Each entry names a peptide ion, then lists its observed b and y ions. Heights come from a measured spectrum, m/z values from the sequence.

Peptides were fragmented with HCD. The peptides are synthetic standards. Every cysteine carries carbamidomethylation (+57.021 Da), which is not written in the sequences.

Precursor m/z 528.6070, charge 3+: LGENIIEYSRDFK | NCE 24
(147.113, 400) [y1]
(171.113, 900) [b2]
(294.181, 1801) [y2]
(300.155, 100) [b3]
(408.206, 200) [y6++]
(414.198, 300) [b4]
(472.727, 500) [y7++]
(527.282, 400) [b5]
(529.269, 4600) [y8++]
(585.811, 400) [y9++]
(642.833, 1500) [y10++]
(645.820, 1000) [b11++]
(707.354, 3201) [y11++]
(735.865, 10000) [y12++]
(815.405, 400) [y6]
(944.447, 500) [y7]
(1057.531, 200) [y8]

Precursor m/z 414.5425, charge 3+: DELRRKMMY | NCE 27
(182.081, 6299) [y1]
(245.077, 400) [b2]
(313.122, 500) [y2]
(335.685, 100) [b5++]
(399.733, 1200) [b6++]
(442.733, 300) [y6++]
(465.253, 3401) [b7++]
(499.275, 2200) [y7++]
(514.262, 100) [b4]
(530.773, 10000) [b8++]
(563.797, 2000) [y8++]
(670.363, 100) [b5]

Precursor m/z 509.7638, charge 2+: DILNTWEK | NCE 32
(147.113, 600) [y1]
(229.118, 3401) [b2]
(276.155, 700) [y2]
(342.202, 300) [b3]
(395.708, 200) [y6++]
(462.235, 1200) [y3]
(563.282, 1600) [y4]
(677.325, 3999) [y5]
(790.409, 10000) [y6]

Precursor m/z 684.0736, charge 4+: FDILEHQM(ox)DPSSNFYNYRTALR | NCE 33
(175.119, 1000) [y1]
(263.103, 2500) [b2]
(376.187, 500) [b3]
(447.251, 100) [y7++]
(460.288, 300) [y4]
(528.783, 400) [y8++]
(530.267, 300) [y13+++]
(573.250, 200) [b9++]
(602.317, 400) [y9++]
(659.339, 600) [y10++]
(702.855, 1700) [y11++]
(705.994, 1600) [y17+++]
(746.371, 1700) [y12++]
(749.008, 400) [y18+++]
(786.703, 1200) [y19+++]
(794.897, 10000) [y13++]
(824.397, 1600) [y20+++]
(852.410, 1100) [y14++]
(862.740, 900) [y21+++]
(925.928, 800) [y15++]
(989.957, 800) [y16++]
(1058.487, 300) [y17++]
(1123.008, 100) [y18++]
(1145.493, 200) [b9]

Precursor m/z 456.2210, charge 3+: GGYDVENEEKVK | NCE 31
(115.050, 2122) [b2]
(147.113, 2627) [y1]
(246.181, 1616) [y2]
(278.114, 909) [b3]
(373.706, 707) [y6++]
(374.276, 1313) [y3]
(393.140, 909) [b4]
(438.227, 2424) [y7++]
(487.761, 4849) [y8++]
(492.209, 202) [b5]
(503.319, 2020) [y4]
(545.275, 10000) [y9++]
(621.251, 101) [b6]
(626.806, 2222) [y10++]
(632.361, 1818) [y5]
(655.317, 202) [y11++]
(746.404, 5557) [y6]
(875.447, 6362) [y7]
(974.515, 1010) [y8]
(1089.542, 606) [y9]

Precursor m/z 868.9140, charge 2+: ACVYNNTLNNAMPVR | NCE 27
(175.119, 1096) [y1]
(232.075, 3562) [b2]
(331.143, 3425) [b3]
(371.240, 10000) [y3]
(494.207, 685) [b4]
(502.281, 2603) [y4]
(573.318, 822) [y5]
(608.250, 274) [b5]
(687.361, 1370) [y6]
(703.846, 274) [y12++]
(722.293, 274) [b6]
(801.404, 2876) [y7]
(823.340, 274) [b7]
(914.488, 2466) [y8]
(1015.535, 2192) [y9]
(1129.578, 2054) [y10]
(1235.547, 685) [b11]
(1243.621, 3289) [y11]
(1406.685, 2603) [y12]
(1505.753, 685) [y13]

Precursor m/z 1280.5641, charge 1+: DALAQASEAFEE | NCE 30
(187.071, 2300) [b2]
(300.155, 10000) [b3]
(371.193, 8101) [b4]
(424.171, 1400) [y3]
(499.251, 4099) [b5]
(570.288, 8599) [b6]
(657.320, 2600) [b7]
(786.363, 1899) [b8]
(857.400, 3301) [b9]

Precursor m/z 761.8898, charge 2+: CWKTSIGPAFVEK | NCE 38
(147.113, 9272) [y1]
(276.155, 5938) [y2]
(347.117, 7085) [b2]
(375.224, 6353) [y3]
(475.212, 1771) [b3]
(522.292, 5210) [y4]
(576.260, 2291) [b4]
(663.292, 521) [b5]
(690.382, 4792) [y6]
(747.404, 10000) [y7]
(776.376, 625) [b6]
(833.397, 2188) [b7]
(860.488, 2500) [y8]
(947.520, 3958) [y9]
(1001.487, 2188) [b9]
(1048.567, 5625) [y10]
(1176.662, 2500) [y11]

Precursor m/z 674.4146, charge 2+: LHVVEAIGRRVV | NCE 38
(118.086, 200) [y1]
(251.150, 10000) [b2]
(350.219, 4600) [b3]
(373.256, 500) [y3]
(385.753, 500) [y7++]
(449.287, 600) [b4]
(450.275, 300) [y8++]
(499.809, 500) [y9++]
(529.357, 200) [y4]
(549.343, 800) [y10++]
(566.341, 1200) [b10++]
(578.330, 500) [b5]
(586.378, 200) [y5]
(615.875, 300) [b11++]
(617.873, 2300) [y11++]
(649.367, 400) [b6]
(699.462, 200) [y6]
(762.451, 200) [b7]
(770.500, 900) [y7]
(899.542, 1000) [y8]
(998.611, 1500) [y9]
(1097.679, 1500) [y10]

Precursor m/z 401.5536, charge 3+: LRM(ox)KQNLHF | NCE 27
(166.086, 9609) [y1]
(270.192, 1299) [b2]
(273.165, 909) [b4++]
(303.145, 4155) [y2]
(329.669, 649) [y5++]
(337.194, 4285) [b5++]
(393.716, 260) [y6++]
(394.216, 909) [b6++]
(416.229, 1039) [y3]
(417.228, 779) [b3]
(450.758, 2078) [b7++]
(467.234, 260) [y7++]
(519.287, 10000) [b8++]
(530.272, 3635) [y4]
(545.323, 2208) [b4]
(658.331, 1039) [y5]
(673.381, 390) [b5]
(787.424, 390) [b6]
(900.508, 519) [b7]